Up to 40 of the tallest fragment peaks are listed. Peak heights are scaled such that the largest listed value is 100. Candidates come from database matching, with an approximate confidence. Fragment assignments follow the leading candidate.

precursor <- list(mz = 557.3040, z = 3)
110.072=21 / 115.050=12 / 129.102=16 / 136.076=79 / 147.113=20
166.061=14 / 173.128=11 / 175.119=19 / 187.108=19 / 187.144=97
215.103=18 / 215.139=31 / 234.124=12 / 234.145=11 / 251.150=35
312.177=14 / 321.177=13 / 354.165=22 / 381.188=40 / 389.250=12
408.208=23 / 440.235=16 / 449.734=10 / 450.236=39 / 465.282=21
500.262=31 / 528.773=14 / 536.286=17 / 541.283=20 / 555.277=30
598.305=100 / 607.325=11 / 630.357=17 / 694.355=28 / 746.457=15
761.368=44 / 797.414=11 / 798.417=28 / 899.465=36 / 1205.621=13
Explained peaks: [(147.11, "y1"), (389.25, "y2"), (536.29, "y3"), (607.33, "y4"), (694.36, "y5"), (1205.62, "y10"), (215.14, "b2"), (465.28, "b4"), (746.46, "b7"), (129.10, "y1-18"), (630.36, "y5-64"), (187.14, "a2"), (110.07, "imm(H)")]
Match: TIIHPLATESAM[Oxidation]K[GG]K (99%)
Molecular formula: C72H124N20O23S
Calculated mass: 1668.8869 Da
Precursor error: +2.0 ppm
Cleavages seen: 8 of 13
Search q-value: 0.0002
From protein: 60s ribosomal protein l25 (A0A0F7SFU4)
Protein positions: 75-88
Species: Phaffia rhodozyma
Residues the ladder does not order: T1-I2, I3-H4, P5-A7, T8-E9

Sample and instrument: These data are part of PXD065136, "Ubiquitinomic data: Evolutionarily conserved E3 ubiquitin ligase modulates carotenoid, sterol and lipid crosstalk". Origin (species): Phaffia rhodozyma. Sample details: strain: CBS 6938; genotype: wild type; material: cells; time: 12 h culture; extract: K-ε-GG ubiquitin remnant peptide enrichment. Cleaved with trypsin. Precursors were fragmented using HCD; instrument: Q Exactive HF-X.